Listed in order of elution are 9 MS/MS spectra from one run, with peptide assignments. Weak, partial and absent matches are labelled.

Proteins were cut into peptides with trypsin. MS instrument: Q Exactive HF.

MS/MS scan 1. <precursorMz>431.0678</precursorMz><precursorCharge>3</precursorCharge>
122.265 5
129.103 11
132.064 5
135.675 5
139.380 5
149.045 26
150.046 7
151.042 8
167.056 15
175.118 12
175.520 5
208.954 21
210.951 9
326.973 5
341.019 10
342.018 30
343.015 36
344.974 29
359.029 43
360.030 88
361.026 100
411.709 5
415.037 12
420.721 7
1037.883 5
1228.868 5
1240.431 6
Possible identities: not identified
Neutral mass: 1290.182 Da

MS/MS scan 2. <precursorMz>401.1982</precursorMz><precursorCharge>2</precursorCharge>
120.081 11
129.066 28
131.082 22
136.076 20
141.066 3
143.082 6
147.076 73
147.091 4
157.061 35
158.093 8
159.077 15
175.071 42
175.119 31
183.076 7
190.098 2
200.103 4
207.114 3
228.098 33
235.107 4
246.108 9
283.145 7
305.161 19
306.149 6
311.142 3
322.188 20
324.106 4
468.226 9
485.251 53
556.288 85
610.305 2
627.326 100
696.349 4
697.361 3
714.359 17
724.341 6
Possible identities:
* SSAFSFR (moderate, 75%)
Neutral mass: 800.382 Da
Fragment matches:
imm. F	120.081
internal-SA-CO	131.082
internal-SA-H2O	141.066
a2	147.076
b2-H2O	157.061
y1-NH3	158.093
internal-SA	159.077
b2	175.071
y1	175.119
internal-FS-CO	207.114
b3-H2O	228.098
internal-FS	235.107
b3	246.108
y2-NH3	305.161
y2	322.188
y4	556.288
y5-NH3	610.305
y5	627.326
y6-H2O	696.349
y6	714.359

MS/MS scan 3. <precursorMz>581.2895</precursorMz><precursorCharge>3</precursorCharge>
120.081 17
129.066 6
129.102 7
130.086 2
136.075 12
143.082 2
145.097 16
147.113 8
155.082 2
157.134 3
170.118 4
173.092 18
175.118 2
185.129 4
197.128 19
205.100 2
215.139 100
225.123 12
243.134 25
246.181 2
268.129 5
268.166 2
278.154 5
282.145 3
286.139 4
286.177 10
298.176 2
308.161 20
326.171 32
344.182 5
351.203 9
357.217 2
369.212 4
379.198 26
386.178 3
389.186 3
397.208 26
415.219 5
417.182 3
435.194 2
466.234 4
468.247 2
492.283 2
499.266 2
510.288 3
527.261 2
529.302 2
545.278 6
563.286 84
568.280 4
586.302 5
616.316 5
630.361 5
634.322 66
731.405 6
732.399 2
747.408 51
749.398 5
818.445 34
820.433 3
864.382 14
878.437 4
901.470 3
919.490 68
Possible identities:
* TLAQNSGHDALDC(cam)LVK (high, 90%)
Explained intensity: 42% | Bond coverage: 7 of 15 | Neutral mass: 1740.847 Da | Order not fixed by the main ion series: T1-L2, Q4-D9, D12-L14
Fragment matches:
y1-H2O	129.102
y1-NH3	130.086
y1	147.113
internal-LA-CO	157.134
internal-LA	185.129
b2-H2O	197.128
b2	215.139
y2	246.181
b3-H2O	268.166
b3	286.177
b4-NH3	397.208
y9-NH3 2+	527.261
y5-H2O	616.316
y5	634.322
y6	747.408
y7	818.445
Further peaks fit a co-eluting peptide: EITALAPSTMK (2+), giving b2 243.134, y2 278.154, b3 344.182, y3 379.198, b4 415.219, y4 466.234, y5 563.286, y9 919.490

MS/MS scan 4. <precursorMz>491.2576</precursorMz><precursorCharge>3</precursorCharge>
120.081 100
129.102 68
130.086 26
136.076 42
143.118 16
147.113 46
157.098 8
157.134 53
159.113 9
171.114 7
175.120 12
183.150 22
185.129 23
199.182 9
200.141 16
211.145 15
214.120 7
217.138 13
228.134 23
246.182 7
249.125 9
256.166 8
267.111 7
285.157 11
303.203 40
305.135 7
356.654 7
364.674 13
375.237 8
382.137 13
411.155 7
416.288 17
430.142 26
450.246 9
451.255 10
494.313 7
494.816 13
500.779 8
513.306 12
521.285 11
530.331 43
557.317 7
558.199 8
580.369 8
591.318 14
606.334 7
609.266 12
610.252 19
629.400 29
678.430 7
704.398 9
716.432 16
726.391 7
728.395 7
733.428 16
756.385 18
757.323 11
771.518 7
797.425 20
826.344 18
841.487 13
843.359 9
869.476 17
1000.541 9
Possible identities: unknown
Neutral mass: 1470.751 Da

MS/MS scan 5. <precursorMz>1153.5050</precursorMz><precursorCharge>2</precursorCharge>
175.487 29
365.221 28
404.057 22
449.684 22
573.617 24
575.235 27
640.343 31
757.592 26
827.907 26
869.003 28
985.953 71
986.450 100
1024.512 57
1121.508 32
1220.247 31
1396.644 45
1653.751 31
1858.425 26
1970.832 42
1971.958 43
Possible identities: no peptide assigned
Neutral mass: 2304.995 Da

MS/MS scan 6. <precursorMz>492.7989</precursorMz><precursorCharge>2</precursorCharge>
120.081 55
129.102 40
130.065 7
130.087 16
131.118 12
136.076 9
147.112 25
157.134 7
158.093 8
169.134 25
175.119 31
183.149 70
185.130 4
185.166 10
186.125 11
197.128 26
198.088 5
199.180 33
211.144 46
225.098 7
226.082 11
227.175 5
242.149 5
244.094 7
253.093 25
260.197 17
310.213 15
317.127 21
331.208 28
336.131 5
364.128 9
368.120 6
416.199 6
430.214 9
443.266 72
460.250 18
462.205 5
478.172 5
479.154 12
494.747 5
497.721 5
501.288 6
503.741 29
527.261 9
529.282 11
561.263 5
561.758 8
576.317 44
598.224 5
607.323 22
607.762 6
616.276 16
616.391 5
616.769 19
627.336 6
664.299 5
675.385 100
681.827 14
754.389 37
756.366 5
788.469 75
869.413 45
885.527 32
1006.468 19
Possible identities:
* VPLVGC(cam)VLK (high, 95%)
Explained intensity: 43% | Bond coverage: 6 of 8 | Neutral mass: 983.583 Da | Order not fixed by the main ion series: G5-V7
Fragment matches:
y1-H2O	129.102
y1-NH3	130.087
y1	147.112
a2	169.134
b2	197.128
y2	260.197
b3	310.213
internal-VGC(cam)	317.127
internal-VGC(cam)V	416.199
internal-LVGC(cam)	430.214
y8 2+	443.266
y4-H2O	501.288
internal-PLVGC(cam)	527.261
y5	576.317
y6	675.385
y7	788.469
y8	885.527

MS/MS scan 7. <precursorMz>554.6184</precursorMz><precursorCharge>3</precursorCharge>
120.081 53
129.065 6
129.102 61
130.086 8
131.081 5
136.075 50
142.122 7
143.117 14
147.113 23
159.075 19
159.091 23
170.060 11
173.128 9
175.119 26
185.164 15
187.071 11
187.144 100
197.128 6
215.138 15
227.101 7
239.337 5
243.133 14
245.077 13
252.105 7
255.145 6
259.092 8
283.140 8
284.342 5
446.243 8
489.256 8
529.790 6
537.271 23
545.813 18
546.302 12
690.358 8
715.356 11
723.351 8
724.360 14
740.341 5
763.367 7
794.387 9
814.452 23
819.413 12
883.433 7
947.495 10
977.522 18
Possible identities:
* TIEELEKEMLNGQK (high, 90%)
Explained intensity: 37% | Bond coverage: 6 of 13 | Neutral mass: 1660.833 Da | Order not fixed by the main ion series: T1-I2, E3-E6, M9-L10, N11-Q13
Fragment matches:
y1-H2O	129.102
y1-NH3	130.086
y1	147.113
a2	187.144
b2-H2O	197.128
b2	215.138
y4	446.243
y6	690.358
b6	715.356
y12 2+	724.360
y7	819.413
y8	947.495

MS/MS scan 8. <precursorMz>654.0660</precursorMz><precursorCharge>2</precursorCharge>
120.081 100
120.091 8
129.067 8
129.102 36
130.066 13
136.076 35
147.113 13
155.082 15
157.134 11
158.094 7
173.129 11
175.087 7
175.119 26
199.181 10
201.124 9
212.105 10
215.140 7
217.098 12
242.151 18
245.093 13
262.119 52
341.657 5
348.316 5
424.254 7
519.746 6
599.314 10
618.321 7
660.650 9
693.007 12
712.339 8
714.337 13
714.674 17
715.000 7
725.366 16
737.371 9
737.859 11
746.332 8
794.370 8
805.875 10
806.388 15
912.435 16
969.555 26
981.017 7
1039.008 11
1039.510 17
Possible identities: not identified
Neutral mass: 1306.117 Da

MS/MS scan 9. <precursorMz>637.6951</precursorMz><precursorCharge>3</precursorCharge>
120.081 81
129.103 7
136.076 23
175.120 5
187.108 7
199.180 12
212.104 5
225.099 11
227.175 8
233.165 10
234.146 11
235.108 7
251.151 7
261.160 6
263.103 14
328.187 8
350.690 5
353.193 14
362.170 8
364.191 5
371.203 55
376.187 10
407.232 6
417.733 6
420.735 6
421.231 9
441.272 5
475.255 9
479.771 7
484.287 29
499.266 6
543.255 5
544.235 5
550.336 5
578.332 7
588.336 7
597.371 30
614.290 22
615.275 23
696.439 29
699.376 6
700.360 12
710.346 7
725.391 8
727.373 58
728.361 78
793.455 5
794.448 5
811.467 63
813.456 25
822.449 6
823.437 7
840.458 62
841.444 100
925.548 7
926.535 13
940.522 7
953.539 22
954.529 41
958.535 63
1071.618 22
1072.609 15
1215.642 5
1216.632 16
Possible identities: unknown
Neutral mass: 1910.063 Da